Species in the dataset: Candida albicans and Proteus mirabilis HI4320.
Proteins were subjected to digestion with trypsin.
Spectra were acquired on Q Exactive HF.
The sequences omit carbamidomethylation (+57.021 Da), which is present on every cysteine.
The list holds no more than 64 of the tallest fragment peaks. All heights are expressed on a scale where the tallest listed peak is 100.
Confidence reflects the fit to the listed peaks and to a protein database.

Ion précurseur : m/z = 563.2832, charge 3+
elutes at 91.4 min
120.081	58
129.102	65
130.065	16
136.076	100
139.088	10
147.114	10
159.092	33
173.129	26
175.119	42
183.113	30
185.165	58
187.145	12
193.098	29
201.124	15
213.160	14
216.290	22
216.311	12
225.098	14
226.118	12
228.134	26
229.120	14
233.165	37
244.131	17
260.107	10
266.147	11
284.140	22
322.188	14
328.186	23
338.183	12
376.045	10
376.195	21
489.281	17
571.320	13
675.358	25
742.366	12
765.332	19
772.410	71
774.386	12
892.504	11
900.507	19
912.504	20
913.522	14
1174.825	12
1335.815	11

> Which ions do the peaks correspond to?
175.12 -> y1+ +R, 376.20 -> y3+ +NS, 489.28 -> y4+ +I, 675.36 -> y5+ +W, 338.18 -> y5++, 772.41 -> y6+ +P, 900.51 -> y7+ +K, 228.13 -> b2+ +LN, 159.09 -> imm. W

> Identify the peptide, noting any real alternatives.
LNMQWDKPWINSR (prob. 99%)

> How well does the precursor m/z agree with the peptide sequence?
The mass error is -1.3 ppm, as the calculated m/z is 563.2840.